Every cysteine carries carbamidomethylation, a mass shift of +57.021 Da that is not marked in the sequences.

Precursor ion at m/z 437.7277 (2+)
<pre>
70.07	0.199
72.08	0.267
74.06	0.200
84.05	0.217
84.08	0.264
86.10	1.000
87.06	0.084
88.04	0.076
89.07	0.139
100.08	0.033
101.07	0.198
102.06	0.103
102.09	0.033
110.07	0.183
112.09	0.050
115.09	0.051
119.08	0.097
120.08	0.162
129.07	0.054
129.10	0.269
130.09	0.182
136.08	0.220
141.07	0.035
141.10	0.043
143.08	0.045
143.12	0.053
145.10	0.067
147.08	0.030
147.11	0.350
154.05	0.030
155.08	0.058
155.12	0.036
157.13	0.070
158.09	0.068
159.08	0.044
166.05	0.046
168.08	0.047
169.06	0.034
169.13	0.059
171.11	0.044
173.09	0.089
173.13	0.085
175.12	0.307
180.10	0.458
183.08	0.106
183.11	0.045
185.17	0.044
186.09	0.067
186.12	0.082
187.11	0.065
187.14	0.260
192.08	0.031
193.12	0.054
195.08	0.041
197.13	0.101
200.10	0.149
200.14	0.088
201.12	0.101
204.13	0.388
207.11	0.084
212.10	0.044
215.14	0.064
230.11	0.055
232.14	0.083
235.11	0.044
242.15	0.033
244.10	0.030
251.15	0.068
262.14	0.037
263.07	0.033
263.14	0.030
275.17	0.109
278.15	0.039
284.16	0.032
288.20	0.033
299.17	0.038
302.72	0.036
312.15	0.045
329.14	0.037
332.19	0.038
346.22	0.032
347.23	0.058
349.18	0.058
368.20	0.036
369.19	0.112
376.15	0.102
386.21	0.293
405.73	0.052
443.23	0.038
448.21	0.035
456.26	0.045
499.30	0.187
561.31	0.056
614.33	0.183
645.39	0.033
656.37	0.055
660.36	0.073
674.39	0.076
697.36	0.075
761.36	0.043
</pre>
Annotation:
70.07,imm P
86.10,imm L/I
87.06,imm N
88.04,imm D
112.09,imm R-NH3
158.09,y1-NH3+
175.12,y1+
197.13,b2-CH4SO+
312.15,b3-CH4SO+
369.19,y3-NH3+
376.15,b3+
386.21,y3+
405.73,p-CH4SO++
499.30,y4+
614.33,y5+
697.36,y6-CH4SO+
761.36,y6+
Peptide: LM[Oxidation]DIPNR (firm, 99%)
Elemental formula: C36H63N11O12S
Monoisotopic mass: 873.4378 Da
Precursor error: +3.4 ppm
Explained intensity: 28%
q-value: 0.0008
Measured neutral mass: 873.441 Da

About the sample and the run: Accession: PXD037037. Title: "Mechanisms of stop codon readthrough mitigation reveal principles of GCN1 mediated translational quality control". Organisms in this study: Caenorhabditis elegans and Homo sapiens. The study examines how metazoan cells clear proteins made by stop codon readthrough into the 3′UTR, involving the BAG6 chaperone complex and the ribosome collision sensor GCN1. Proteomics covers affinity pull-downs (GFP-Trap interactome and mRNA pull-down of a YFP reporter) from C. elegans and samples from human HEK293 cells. Worm lysates were used for GFP-Trap or UV-crosslinked biotinylated-probe mRNA pull-down. Bound proteins were digested on-bead with the iST kit (trypsin) and measured label-free on a Q Exactive HF. Enzyme used for proteolysis: trypsin. MS/MS on Q Exactive HF, fragmentation by HCD.